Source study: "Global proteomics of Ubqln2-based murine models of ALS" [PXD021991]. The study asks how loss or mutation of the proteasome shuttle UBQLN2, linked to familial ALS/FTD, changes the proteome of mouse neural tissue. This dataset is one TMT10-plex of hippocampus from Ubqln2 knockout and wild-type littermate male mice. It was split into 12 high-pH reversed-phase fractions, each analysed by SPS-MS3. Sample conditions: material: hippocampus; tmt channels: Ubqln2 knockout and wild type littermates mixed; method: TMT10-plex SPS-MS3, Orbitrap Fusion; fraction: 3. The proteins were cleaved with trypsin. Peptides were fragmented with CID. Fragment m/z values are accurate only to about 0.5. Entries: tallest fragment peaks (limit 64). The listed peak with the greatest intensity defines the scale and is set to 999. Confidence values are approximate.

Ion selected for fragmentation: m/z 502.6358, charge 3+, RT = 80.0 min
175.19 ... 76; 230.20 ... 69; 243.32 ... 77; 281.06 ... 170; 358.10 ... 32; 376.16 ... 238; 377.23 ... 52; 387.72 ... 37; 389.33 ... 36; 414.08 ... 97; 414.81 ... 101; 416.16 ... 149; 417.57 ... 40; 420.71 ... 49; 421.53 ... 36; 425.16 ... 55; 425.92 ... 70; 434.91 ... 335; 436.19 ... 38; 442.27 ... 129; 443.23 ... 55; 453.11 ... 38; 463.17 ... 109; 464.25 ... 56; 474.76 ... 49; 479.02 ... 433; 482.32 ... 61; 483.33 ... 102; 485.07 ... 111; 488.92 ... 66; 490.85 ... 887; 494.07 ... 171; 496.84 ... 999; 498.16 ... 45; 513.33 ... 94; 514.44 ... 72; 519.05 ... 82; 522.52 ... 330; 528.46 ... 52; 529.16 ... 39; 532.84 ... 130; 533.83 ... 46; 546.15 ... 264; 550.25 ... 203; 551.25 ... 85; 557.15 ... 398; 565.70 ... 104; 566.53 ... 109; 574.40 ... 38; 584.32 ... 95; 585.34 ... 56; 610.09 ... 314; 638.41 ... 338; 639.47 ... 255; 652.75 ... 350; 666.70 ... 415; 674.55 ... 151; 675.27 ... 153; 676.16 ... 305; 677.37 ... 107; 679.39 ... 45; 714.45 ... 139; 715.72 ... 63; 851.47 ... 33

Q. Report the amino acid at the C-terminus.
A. It is arginine (R).

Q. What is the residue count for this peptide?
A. Length: 11 residues.

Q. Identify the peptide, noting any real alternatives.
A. (+229.16)-WPAQRPVPGIR, probability 0.99

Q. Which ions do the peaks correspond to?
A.
- y1, 175.19
- y4, 442.27
- y6, 638.41
- y10(2+), 546.15
- b1, 416.16
- b2, 513.33
- b3, 584.32
- b5(2+), 434.91
- b6(2+), 483.33
- b7(2+), 532.84
- b9(2+), 610.09
- b10(2+), 666.70
- prec-H2O(3+), 496.84